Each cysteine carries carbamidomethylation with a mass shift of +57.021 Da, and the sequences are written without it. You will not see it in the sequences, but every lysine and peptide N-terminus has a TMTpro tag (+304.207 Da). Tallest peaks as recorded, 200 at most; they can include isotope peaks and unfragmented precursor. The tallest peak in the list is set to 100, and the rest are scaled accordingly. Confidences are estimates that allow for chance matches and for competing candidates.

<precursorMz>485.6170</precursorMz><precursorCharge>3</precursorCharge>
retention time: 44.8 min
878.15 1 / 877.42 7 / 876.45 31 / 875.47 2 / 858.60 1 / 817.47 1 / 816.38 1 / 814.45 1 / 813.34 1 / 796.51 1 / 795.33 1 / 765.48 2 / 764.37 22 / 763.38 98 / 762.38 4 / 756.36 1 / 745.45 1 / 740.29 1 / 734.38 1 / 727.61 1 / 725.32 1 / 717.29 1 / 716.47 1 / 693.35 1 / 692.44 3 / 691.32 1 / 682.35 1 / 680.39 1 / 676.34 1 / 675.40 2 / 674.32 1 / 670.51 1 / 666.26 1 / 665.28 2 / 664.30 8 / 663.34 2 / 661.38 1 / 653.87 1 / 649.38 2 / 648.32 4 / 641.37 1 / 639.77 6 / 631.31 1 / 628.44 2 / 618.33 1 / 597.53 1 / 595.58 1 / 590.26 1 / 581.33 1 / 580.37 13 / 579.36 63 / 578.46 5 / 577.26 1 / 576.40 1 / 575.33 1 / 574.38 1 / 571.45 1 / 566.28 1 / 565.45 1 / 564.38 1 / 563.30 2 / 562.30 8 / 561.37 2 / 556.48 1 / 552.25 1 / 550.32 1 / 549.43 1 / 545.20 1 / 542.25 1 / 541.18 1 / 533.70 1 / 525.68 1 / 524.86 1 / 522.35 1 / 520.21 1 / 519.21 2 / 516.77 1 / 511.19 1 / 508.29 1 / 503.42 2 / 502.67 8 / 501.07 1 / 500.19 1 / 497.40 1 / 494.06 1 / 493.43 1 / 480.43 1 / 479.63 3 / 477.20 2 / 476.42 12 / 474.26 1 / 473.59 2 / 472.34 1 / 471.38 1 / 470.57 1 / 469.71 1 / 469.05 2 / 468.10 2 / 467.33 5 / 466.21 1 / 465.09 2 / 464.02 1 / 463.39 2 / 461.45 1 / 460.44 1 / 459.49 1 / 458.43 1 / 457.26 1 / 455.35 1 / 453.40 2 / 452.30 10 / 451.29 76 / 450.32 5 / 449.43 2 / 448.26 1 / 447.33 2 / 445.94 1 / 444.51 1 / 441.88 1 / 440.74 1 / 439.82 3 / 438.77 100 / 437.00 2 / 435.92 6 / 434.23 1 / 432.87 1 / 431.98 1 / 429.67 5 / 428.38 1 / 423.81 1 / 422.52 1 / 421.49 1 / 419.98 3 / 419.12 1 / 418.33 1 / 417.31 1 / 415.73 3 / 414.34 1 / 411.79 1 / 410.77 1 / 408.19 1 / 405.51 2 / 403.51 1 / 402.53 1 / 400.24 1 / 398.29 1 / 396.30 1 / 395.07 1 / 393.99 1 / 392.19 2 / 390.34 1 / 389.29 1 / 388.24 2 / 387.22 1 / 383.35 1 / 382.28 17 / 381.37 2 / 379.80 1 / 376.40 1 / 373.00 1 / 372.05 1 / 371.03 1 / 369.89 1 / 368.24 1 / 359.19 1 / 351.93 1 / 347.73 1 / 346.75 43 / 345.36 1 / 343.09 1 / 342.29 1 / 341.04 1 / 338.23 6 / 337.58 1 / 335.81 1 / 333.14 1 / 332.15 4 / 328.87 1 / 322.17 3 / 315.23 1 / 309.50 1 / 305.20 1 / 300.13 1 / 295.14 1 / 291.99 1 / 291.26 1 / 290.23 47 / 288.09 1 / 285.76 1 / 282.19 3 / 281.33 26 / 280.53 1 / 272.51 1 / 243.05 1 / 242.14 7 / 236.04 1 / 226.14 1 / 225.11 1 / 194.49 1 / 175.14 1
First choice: DEDVLQK
Confidence: high, 90%
PTMs: only the fixed ones | Calculated mass: 1453.8274 Da | Bond coverage: 4 of 6 | Precursor neutral mass: 1453.829 Da
Ion assignments: {"451.29": "y1+", "579.36": "y2+", "290.23": "y2++", "692.44": "y3+", "346.75": "y3++", "664.30": "b3+", "763.38": "b4+", "382.28": "b4++", "876.45": "b5+", "438.77": "b5++", "502.67": "b6++", "561.37": "y2-H2O+", "562.30": "y2-NH3+", "452.30": "y1+ isotope", "563.30": "y2-NH3+ isotope", "580.37": "y2+ isotope", "665.28": "b3+ isotope", "693.35": "y3+ isotope", "764.37": "b4+ isotope", "877.42": "b5+ isotope"}

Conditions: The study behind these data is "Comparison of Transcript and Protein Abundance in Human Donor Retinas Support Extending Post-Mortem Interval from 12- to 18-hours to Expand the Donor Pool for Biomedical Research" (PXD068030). The sample derives from Homo sapiens. The study tested whether extending the post-mortem interval from 12 to 18 hours changes transcript and protein abundance in human donor retinas. Paired eyes from 7 donors were used: the right eye retina was preserved at 12 hours and the left eye at 18 hours. Proteins were measured by TMTpro 16-plex quantitative proteomics, with all samples in one multiplex split into high-pH fractions. Sample conditions: material: retina (macular punch inferior to fovea); mixed in multiplex: post-mortem interval 12 h and 18 h, 7 donors; fraction: high pH fraction 20% acetonitrile. The digest was prepared with trypsin. Fragment spectra were generated by CID and measured on Orbitrap Eclipse. The fragment scans are low resolution (about ±0.5 m/z).